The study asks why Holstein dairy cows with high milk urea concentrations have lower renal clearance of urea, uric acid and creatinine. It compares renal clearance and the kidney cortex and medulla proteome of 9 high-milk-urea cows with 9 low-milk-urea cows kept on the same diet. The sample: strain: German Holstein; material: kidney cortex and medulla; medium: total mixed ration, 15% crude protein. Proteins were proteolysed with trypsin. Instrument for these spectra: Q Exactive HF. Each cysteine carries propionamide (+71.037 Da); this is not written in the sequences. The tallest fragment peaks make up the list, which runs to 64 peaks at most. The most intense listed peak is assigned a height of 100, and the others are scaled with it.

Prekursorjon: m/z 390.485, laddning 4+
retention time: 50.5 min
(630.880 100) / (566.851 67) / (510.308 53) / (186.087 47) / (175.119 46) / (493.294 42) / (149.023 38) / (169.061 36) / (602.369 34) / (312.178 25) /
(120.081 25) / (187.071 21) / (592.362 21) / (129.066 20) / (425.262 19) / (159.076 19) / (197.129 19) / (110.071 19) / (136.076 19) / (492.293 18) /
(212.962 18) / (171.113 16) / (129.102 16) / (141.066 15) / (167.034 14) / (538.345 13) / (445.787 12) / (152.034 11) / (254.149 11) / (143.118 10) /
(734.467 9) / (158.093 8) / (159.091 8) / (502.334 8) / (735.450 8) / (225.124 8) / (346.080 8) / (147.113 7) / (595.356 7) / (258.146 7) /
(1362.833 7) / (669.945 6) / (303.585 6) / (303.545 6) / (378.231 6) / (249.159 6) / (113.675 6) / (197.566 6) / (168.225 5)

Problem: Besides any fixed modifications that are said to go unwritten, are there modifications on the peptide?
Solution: None to report.

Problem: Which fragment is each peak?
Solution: 175.12 (y1), 312.18 (y2), 425.26 (y3), 538.35 (y4), 734.47 (y6), 445.79 (y7²⁺), 510.31 (y8²⁺), 566.85 (y9²⁺), 602.37 (y10²⁺), 630.88 (y11²⁺), 186.09 (b2), 169.06 (b2-NH3), 158.09 (a2), 129.07 (internal GA), 143.12 (internal LG-CO), 171.11 (internal LG), 197.13 (internal PV), 110.07 (Imm-H)

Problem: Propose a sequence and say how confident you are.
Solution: GQLGALERPVLIHR 0.99

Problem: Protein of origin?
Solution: Probable threonine--tRNA ligase, cytoplasmic (TARS2, F1MX06), residues 596 to 609 (shared; other genes: 1).

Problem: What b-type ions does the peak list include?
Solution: b2.

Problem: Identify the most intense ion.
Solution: Peak m/z 630.880 -> y11²⁺: the last 11 residues (GALERPVLIHR), charge 2+.

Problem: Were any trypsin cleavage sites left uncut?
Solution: None present.